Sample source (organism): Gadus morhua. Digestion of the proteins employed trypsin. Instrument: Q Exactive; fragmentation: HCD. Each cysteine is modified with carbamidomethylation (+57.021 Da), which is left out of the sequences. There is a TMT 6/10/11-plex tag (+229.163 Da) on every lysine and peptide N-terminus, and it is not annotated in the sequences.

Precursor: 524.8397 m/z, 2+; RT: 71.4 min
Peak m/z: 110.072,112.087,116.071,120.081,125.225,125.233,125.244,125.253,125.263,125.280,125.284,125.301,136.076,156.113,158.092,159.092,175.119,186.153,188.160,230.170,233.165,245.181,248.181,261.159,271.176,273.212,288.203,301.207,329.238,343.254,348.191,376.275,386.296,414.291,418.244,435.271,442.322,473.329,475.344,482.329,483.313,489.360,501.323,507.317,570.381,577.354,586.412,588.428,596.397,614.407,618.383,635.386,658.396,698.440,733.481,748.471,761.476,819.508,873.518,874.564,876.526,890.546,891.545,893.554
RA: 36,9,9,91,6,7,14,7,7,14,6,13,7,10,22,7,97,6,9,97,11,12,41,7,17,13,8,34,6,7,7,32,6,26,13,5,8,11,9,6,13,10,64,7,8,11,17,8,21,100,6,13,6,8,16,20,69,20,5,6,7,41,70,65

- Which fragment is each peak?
  175.119 y1
288.203 y2
435.271 y3
635.386 y5
748.471 y6
301.207 b1
414.291 b2
501.323 b3
614.407 b4
761.476 b5
874.564 b6
158.092 y1-NH3
271.176 y2-NH3
418.244 y3-NH3
483.313 b3-H2O
596.397 b4-H2O
273.212 a1
386.296 a2
473.329 a3
586.412 a4
733.481 a5
233.165 int. LF-CO
261.159 int. LF
348.191 int. SLF
112.087 immonium R-NH3
120.081 immonium F
230.170 cleaved tag

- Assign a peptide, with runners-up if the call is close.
  AISLFLR
Certainty: 98%
Other possibilities: none close

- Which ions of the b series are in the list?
  b1, b2, b3, b4, b5 and b6.

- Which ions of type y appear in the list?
  y1, y2, y3, y5 and y6.

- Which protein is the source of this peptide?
  TGFBR3/Endoglin-like N-terminal domain-containing protein (eng, A0A8C5FHD8), residues 223 to 229.

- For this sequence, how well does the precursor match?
  +0.5 ppm, based on a calculated m/z of 524.8395.